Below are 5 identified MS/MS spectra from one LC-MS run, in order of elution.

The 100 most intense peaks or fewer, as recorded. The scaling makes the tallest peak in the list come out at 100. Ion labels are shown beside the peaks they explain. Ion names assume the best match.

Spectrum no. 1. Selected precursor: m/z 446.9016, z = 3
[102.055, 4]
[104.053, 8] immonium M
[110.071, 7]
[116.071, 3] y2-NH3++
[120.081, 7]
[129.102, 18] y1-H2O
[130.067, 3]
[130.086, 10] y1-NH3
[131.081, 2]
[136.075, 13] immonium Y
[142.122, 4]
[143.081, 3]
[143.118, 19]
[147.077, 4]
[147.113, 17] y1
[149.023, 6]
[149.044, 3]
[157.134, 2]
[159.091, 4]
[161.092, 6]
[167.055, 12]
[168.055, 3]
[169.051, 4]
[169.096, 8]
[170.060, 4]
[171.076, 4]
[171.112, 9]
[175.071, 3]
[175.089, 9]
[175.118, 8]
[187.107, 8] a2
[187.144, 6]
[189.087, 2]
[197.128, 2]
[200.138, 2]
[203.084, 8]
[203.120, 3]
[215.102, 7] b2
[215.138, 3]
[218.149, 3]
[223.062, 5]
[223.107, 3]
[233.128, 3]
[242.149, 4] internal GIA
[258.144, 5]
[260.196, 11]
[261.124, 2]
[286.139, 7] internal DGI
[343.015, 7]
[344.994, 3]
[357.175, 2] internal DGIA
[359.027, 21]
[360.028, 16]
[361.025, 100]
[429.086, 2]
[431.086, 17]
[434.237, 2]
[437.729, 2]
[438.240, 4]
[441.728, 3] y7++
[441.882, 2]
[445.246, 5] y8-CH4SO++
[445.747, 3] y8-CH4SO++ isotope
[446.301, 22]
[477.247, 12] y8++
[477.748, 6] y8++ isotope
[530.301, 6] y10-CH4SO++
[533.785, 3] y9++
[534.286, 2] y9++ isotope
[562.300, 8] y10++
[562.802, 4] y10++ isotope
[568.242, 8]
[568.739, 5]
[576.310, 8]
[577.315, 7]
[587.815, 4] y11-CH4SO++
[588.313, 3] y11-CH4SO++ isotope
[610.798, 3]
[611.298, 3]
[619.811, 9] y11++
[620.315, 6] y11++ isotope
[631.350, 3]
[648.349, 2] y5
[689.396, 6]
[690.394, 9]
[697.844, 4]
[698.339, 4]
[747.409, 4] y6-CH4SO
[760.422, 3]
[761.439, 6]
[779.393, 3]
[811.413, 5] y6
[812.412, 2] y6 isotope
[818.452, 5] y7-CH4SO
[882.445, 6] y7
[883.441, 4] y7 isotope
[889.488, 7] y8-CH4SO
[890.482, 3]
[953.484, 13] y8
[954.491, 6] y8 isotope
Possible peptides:
1) VDGIAAYRPM[+15.9949]TK with an M+1 precursor (confidence 95%)
Mods: oxidation on M10
Molecular formula: C58H96N16O18S
Matched intensity: 32%

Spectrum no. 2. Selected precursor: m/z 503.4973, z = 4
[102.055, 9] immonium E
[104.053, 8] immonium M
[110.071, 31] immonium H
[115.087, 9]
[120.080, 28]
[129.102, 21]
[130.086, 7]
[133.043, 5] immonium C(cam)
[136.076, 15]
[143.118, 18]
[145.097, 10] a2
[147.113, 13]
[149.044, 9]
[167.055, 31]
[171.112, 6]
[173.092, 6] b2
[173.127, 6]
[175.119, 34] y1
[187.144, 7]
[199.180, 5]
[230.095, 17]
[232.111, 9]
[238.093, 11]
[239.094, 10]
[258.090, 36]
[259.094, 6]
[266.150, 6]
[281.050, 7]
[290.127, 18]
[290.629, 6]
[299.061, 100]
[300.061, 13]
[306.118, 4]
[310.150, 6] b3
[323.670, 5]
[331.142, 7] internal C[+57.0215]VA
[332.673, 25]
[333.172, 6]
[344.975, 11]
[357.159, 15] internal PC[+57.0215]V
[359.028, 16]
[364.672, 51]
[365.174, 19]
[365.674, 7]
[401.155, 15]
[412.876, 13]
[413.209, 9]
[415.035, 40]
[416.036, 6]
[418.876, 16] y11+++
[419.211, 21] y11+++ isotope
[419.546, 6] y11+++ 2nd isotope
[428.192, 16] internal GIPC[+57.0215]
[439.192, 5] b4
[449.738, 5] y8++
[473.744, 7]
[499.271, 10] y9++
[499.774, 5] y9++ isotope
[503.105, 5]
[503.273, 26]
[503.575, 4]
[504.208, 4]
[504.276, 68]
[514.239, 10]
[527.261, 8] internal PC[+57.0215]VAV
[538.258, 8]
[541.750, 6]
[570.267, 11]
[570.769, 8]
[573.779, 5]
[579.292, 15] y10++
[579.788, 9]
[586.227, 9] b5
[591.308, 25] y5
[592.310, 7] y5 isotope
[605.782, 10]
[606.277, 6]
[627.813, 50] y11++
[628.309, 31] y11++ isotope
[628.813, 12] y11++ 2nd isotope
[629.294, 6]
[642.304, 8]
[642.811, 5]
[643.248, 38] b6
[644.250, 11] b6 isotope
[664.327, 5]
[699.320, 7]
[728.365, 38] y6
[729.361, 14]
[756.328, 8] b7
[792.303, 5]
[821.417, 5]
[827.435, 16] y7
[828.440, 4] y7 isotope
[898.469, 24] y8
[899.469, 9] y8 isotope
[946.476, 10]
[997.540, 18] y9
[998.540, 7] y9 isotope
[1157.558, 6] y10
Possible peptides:
1) TAHEM[+15.9949]GIPC[+57.0215]VAVHSTIDR with an M+1 precursor (confidence 90%)
Mods: oxidation on M5 and carbamidomethylation on C9
Molecular formula: C83H136N26O28S2
Matched intensity: 38%

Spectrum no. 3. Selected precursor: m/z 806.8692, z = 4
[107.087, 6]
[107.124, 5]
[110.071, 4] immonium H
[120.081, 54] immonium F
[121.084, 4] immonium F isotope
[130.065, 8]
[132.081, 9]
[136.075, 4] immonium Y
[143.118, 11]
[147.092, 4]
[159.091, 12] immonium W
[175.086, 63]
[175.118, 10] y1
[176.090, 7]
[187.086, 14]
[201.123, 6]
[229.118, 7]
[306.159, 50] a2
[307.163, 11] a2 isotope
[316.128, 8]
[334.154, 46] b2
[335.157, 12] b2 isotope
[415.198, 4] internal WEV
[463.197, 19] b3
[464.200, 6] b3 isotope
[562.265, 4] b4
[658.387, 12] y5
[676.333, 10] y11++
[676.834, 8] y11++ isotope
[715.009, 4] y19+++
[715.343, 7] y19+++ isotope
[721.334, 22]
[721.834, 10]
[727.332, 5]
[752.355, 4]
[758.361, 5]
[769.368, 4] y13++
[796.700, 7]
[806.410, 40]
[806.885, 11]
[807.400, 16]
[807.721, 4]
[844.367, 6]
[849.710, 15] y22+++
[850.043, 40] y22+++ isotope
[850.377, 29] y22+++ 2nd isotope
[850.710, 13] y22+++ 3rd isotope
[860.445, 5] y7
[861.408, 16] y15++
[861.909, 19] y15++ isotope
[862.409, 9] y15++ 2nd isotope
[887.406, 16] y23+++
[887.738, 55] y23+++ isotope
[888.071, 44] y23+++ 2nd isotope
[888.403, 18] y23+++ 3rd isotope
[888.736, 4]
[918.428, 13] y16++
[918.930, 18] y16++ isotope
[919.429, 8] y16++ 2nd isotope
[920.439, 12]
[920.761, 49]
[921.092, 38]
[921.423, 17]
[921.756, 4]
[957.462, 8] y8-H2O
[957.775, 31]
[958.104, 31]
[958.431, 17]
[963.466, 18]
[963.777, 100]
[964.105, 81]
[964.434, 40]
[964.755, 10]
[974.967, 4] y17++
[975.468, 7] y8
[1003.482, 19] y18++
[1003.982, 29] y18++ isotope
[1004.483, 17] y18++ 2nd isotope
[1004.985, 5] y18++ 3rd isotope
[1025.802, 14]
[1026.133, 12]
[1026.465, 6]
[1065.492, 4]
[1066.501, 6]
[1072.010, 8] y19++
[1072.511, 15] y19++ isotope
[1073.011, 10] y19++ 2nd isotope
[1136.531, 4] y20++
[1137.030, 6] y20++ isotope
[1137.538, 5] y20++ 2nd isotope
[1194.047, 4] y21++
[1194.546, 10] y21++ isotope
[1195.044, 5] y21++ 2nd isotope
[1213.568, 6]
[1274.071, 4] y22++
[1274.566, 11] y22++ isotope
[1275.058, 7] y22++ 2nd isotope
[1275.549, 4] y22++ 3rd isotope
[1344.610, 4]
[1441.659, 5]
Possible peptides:
1) FWEVIC[+57.0215]DEHGINPSGEYRGDSDLQLER with an M+3 precursor (confidence 95%)
Mods: carbamidomethylation on C6
Molecular formula: C139H205N39O48S
Matched intensity: 50%

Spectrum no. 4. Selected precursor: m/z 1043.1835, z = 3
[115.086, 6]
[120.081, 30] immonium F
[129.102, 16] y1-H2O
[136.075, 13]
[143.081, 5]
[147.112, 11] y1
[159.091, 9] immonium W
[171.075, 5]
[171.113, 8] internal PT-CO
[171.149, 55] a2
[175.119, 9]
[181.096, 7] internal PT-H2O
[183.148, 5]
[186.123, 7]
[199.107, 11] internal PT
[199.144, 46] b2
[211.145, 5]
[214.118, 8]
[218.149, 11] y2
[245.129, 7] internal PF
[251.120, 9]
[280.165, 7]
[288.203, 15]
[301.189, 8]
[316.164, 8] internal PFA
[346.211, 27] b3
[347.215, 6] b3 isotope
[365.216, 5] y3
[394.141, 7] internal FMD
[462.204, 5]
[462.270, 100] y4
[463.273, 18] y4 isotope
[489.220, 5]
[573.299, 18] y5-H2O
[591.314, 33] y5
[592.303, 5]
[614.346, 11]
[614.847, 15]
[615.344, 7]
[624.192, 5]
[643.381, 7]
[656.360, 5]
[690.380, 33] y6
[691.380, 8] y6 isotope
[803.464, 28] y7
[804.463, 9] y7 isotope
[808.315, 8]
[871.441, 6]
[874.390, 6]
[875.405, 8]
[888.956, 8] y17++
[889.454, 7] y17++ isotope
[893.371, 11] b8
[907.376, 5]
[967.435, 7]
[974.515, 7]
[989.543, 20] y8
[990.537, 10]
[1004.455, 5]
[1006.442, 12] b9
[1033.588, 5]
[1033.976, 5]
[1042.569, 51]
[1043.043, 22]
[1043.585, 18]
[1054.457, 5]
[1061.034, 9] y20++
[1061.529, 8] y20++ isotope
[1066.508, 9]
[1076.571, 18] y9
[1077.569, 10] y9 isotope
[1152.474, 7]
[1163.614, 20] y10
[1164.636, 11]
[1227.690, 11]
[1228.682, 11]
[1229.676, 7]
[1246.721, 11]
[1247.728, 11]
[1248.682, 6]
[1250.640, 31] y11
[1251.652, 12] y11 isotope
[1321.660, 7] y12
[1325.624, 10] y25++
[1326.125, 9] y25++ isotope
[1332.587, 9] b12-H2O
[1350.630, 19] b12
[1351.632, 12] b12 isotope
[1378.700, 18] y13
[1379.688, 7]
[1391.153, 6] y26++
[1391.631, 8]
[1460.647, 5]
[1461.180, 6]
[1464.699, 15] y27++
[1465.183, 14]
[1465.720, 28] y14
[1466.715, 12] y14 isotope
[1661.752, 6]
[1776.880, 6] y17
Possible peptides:
1) VVFMDDDAIKSEPTLSGASSSWIVEPFAK with an M+1 precursor (confidence 99%)
Mods: none
Molecular formula: C141H216N32O46S
Matched intensity: 64%

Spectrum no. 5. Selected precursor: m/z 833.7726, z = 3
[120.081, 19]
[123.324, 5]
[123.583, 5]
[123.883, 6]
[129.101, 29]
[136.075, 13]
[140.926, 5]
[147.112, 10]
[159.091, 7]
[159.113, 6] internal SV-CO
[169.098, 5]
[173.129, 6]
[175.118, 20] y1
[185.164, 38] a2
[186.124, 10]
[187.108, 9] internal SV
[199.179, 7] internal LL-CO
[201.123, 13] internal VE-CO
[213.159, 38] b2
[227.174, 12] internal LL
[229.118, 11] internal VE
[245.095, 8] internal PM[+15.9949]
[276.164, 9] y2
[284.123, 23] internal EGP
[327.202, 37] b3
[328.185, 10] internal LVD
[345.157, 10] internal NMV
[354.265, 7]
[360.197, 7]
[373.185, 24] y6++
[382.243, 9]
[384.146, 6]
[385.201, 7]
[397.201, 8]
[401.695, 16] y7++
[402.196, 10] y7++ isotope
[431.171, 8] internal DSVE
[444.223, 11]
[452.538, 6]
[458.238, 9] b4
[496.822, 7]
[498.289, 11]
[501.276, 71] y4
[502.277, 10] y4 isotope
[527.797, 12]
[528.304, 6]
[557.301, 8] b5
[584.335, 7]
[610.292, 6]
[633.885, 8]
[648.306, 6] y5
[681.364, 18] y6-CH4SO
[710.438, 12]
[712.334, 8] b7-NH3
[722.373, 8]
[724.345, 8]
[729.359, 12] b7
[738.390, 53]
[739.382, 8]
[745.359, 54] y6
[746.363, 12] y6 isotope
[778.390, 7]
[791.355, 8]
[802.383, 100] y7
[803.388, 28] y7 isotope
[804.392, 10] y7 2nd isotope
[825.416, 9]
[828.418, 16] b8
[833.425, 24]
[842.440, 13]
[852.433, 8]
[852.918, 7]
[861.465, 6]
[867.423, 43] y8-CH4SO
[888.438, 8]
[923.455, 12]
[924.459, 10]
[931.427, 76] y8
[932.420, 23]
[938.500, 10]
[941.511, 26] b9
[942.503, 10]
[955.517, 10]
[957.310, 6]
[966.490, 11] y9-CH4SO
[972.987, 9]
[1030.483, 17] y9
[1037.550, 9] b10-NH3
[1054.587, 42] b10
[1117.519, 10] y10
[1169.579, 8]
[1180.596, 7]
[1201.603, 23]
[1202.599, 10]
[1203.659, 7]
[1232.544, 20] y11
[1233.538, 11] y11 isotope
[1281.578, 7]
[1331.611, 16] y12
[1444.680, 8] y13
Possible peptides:
1) VLNMVDGVLLLVDSVEGPM[+15.9949]PQTR with an M+1 precursor (confidence 98%)
Mods: oxidation on M19
Molecular formula: C108H184N28O35S2
Matched intensity: 63%

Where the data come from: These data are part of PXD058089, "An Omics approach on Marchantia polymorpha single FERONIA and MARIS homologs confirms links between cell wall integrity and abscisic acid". The sample was obtained from Marchantia polymorpha. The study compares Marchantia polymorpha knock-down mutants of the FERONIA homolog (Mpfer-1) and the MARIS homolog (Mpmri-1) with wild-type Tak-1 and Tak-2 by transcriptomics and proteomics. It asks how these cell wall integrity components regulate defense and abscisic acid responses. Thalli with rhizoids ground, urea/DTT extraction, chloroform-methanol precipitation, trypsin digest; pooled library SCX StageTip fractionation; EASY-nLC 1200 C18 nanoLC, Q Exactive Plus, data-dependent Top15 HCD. Recorded for this sample: run type: fraction series; material: thallus with rhizoids; pooled conditions: Tak-1, Tak-2, Mpfer-1, Mpmri-1; extract: strong cation exchange fractionation; fraction: SCX fraction 8. Cleaved with trypsin. The mass spectrometer used was Q Exactive Plus, with HCD as the fragmentation method.